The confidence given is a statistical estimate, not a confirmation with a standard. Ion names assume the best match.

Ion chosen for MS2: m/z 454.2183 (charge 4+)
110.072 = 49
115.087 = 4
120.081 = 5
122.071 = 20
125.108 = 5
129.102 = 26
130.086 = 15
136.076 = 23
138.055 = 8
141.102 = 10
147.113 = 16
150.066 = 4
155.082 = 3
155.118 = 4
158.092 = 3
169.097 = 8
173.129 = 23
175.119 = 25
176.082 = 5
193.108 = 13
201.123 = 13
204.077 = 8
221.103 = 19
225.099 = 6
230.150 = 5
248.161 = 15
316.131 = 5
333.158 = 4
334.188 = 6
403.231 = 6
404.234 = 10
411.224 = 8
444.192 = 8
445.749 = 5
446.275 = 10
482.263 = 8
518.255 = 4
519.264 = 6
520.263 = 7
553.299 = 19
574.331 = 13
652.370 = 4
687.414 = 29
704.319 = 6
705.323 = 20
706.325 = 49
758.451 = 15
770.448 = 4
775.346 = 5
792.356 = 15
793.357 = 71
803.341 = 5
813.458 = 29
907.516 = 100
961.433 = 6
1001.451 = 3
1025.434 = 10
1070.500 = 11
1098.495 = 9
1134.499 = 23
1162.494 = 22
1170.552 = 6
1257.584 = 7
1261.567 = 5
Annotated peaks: [(110.07, "H immonium"), (129.10, "y1-H2O"), (136.08, "Y immonium"), (1134.50, "a10"), (1162.49, "b10"), (553.30, "y5"), (147.11, "y1"), (248.16, "y2"), (130.09, "y1-NH3"), (1025.43, "b9"), (141.10, "a2"), (1098.50, "b10-CH4SO"), (169.10, "b2"), (482.26, "y4"), (444.19, "b4"), (411.22, "y3"), (1257.58, "y11"), (961.43, "b9-CH4SO"), (1170.55, "y10"), (1261.57, "b11"), (230.15, "y2-H2O"), (775.35, "b14-NH3^2"), (316.13, "b3"), (652.37, "y6")]
Peptide call: PAM(ox)QLSHEDHVAAYTK
Certainty: confident
Modified residues: oxidation on M3 | Monoisotopic mass: 1812.8465 Da | Mass error: -1.3 ppm | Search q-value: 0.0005 | Protein: Phosphatidylinositol-3-phosphatase SAC1 (LOC118277110, A0A9R0DFT6) | Taxon: Spodoptera frugiperda | Precursor neutral mass: 1812.844 Da | Order taken from the database: P1-A2, H7-D9

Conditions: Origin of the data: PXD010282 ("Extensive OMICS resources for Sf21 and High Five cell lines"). Species listed for the study: Spodoptera frugiperda and Trichoplusia ni. Experimental condition: strain: Sf21; material: cells; extract: tryptic peptides, high pH reversed-phase prefractionated; method: MaxQuant Andromeda peak list, HCD FTMS. Protease for the digest: trypsin. Processing: isotope clusters collapsed and converted to charge 1; other peaks left as measured.